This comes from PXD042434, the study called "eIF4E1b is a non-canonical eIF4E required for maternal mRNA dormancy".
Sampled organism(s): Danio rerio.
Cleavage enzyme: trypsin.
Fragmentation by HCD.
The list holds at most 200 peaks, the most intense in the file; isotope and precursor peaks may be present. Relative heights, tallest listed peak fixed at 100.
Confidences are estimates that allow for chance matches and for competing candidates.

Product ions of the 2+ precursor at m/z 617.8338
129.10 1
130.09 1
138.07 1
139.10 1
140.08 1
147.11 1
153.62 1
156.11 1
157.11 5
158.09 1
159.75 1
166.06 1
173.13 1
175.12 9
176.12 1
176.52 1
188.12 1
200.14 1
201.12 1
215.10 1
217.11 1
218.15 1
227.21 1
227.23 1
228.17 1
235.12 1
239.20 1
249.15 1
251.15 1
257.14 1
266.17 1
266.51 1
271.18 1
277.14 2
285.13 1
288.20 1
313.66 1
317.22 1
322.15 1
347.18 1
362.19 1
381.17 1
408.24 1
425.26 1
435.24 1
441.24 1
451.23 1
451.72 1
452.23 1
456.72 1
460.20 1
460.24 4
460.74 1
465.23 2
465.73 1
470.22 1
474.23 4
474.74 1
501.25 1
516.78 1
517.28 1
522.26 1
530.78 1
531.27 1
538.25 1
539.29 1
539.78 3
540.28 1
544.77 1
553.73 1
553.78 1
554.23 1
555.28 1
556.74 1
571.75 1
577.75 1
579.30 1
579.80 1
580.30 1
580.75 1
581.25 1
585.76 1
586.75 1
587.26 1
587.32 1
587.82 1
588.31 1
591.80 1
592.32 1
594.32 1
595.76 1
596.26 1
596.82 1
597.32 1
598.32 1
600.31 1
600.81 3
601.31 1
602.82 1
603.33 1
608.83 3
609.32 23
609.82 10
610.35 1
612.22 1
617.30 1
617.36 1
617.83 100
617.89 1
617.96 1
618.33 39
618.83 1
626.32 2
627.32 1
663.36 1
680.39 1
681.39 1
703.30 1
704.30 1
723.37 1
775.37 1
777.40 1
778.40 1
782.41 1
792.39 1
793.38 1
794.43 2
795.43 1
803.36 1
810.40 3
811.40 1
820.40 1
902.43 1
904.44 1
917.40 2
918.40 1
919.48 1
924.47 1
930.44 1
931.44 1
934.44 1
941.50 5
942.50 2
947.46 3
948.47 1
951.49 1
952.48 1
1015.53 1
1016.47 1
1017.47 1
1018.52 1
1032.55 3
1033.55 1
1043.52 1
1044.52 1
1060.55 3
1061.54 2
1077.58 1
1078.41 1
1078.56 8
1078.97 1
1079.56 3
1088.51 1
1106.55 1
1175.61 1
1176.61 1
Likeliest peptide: RHFNAPSHIR
Conf.: 99%
PTMs: none
Monoisotopic mass: 1233.6479 Da
Precursor neutral mass: 1233.653 Da
Annotation: 175.12: y1+ | 288.20: y2+ | 425.26: y3+ | 680.39: y6+ | 794.43: y7+ | 941.50: y8+ | 1078.56: y9+ | 539.78: y9++ | 441.24: b3+ | 555.28: b4+ | 626.32: b5+ | 313.66: b5++ | 723.37: b6+ | 362.19: b6++ | 810.40: b7+ | 947.46: b8+ | 474.23: b8++ | 1060.55: b9+ | 530.78: b9++ | 157.11: y1-H2O+ | 158.09: y1-NH3+ | 271.18: y2-NH3+ | 408.24: y3-NH3+ | 592.32: y5-NH3+ | 663.36: y6-NH3+ | 777.40: y7-NH3+ | 924.47: y8-NH3+ | 277.14: b2-NH3+ | 538.25: b4-NH3+ | 792.39: b7-H2O+ | 793.38: b7-NH3+ | 930.44: b8-NH3+ | 465.23: b8-H2O++ | 1043.52: b9-NH3+ | 522.26: b9-NH3++ | 266.17: a2+ | 598.32: a5+ | 782.41: a7+ | 1032.55: a9+ | 608.83: prec-H2O++ | 609.32: prec-NH3++ | 617.83: prec++ | 251.15: internal-HI | 257.14: internal-HF-CO | 285.13: internal-HF | 322.15: internal-PSH | 435.24: internal-PSHI | 470.22: internal-HFNA | 176.12: y1+ iso1 | 474.74: b8++ iso1 | 531.27: b9++ iso1 | 540.28: y9++ iso1 | 609.82: prec-NH3++ iso1 | 618.33: prec++ iso1 | 618.83: prec++ iso2 | 627.32: b5+ iso1 | 681.39: y6+ iso1 | 778.40: y7-NH3+ iso1 | 795.43: y7+ iso1 | 811.40: b7+ iso1 | 931.44: b8-NH3+ iso1 | 942.50: y8+ iso1 | 948.47: b8+ iso1 | 1033.55: a9+ iso1 | 1044.52: b9-NH3+ iso1 | 1061.54: b9+ iso1 | 1079.56: y9+ iso1
Probable second peptide in the scan: RDESTNVDVAK (2+), giving 147.11: y1+ | 218.15: y2+ | 317.22: y3+ | 703.30: b6+ | 917.40: b8+ | 1016.47: b9+